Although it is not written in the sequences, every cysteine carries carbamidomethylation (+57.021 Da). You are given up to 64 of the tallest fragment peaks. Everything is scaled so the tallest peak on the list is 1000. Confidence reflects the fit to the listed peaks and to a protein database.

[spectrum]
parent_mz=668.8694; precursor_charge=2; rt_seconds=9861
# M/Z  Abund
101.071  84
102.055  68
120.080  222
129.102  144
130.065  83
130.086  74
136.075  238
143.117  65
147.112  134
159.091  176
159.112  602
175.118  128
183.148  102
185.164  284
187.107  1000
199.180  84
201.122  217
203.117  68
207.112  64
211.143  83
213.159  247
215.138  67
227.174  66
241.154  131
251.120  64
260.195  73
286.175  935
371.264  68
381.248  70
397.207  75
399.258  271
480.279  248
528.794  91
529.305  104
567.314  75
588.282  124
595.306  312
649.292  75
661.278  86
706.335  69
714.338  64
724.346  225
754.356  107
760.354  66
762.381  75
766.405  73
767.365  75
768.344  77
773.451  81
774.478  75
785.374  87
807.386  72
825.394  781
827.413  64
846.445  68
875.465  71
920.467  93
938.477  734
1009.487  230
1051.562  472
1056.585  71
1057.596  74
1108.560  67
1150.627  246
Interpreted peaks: 147.112: y(1) | 260.195: y(2) | 480.279: y(4) | 595.306: y(5) | 724.346: y(6) | 825.394: y(7) | 938.477: y(8) | 1051.562: y(9) | 1150.627: y(10) | 187.107: b(2) | 286.175: b(3) | 399.258: b(4) | 129.102: y(1)-18 | 130.086: y(1)-17 | 706.335: y(6)-18 | 807.386: y(7)-18 | 920.467: y(8)-18 | 381.248: b(4)-18 | 159.112: a(2) | 371.264: a(4) | 185.164: int. VL-28 | 199.180: int. LL-28 | 213.159: int. VL | 215.138: int. LT | 227.174: int. LL | 102.055: Imm-E | 136.075: Imm-Y
Shortlist: {"SVVLLTEN[Deamidated]GYLK": "99%"}
Calculated mass: 1335.7286 Da | Error: -3.2 ppm | Share of listed intensity explained: 68% | Cleavages seen: 9 of 11 | Precursor neutral mass: 1335.724 Da

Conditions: Digestion: trypsin. Instrument used: Q Exactive. Fragmentation used: HCD.